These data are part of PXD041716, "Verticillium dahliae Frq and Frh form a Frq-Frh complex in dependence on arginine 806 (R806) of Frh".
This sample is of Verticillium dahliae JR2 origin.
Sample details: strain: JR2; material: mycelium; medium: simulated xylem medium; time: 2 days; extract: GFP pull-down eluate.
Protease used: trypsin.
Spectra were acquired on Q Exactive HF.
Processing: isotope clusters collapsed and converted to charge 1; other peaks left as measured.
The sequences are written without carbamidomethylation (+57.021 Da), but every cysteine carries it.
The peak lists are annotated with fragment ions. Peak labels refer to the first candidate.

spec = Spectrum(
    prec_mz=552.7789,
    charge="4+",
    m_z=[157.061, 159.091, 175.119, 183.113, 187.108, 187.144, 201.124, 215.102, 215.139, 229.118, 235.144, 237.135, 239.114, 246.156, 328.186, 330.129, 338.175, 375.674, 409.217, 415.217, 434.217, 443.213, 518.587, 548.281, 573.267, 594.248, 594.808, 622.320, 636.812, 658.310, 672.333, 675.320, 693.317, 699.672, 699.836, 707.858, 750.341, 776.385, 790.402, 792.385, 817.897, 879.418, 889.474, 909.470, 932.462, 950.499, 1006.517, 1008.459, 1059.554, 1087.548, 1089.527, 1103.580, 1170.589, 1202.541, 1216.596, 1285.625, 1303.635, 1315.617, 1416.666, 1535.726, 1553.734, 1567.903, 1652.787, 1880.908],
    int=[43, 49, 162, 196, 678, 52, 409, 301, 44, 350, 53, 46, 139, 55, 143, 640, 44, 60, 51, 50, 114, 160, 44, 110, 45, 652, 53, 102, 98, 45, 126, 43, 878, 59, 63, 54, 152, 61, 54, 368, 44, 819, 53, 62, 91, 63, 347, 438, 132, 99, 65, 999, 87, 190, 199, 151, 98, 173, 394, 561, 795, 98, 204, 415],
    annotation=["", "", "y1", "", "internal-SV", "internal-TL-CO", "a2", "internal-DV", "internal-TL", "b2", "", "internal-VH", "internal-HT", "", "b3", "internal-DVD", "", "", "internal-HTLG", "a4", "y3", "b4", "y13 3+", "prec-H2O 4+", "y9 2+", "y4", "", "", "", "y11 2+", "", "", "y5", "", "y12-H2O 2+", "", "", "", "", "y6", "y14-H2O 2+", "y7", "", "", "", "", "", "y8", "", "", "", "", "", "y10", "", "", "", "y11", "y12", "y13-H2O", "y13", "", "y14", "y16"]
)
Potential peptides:
1. IDVDLVHTLGHESVVCCVR: confident
Theoretical neutral mass: 2207.0827 Da
Precursor error: +1.7 ppm
Share of listed intensity explained: 71%
Precursor neutral mass: 2207.086 Da
Cleavage: one end was not made by the enzyme
Residues the ladder does not order: I1-D2, C17-V18